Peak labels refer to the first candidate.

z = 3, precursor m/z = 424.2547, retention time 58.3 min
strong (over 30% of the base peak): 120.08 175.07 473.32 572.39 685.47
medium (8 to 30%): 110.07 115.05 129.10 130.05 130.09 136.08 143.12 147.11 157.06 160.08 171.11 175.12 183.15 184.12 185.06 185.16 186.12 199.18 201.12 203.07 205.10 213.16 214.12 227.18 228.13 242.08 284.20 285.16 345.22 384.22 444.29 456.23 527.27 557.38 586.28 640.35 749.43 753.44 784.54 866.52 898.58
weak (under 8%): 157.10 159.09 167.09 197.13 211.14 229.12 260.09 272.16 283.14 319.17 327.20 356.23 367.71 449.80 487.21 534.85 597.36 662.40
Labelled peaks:
- y1, 147.11
- y4, 473.32
- y5, 572.39
- y6, 685.47
- y7, 784.54
- y8, 898.58
- y8^2, 449.80
- y10^2, 534.85
- b2, 203.07
- b3, 260.09
- b5, 487.21
- b6, 586.28
- y1-H2O, 129.10
- y1-NH3, 130.09
- b2-H2O, 185.06
- b3-H2O, 242.08
- a2, 175.07
- internal GLN, 285.16
- internal LNV, 327.20
- internal GLNV, 384.22
Proposed peptide: DSGLNVIVGLRK (confident, 99%)
Chemical formula: C55H99N17O17
Precursor mass error: +1.4 ppm
Backbone bonds with an ion: 8 of 11
Protein's organism: Dehalobacter restrictus
Neutral mass: 1269.742 Da
Order not fixed by the main ion series: D1-S2, G9-R11
Further peaks fit a co-eluting peptide: MTGILILAHGSR, 3+, precursor 423.58. Ions: y1 175.12, y3 319.17, y4 456.23, y5 527.27, y6 640.35, y7 753.44, y8 866.52

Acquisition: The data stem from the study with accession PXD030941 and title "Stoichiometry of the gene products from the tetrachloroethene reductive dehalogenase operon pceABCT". The sample was obtained from Dehalobacter restrictus. The digesting enzyme was trypsin. Spectra from Orbitrap Exploris 480, fragmentation method HCD.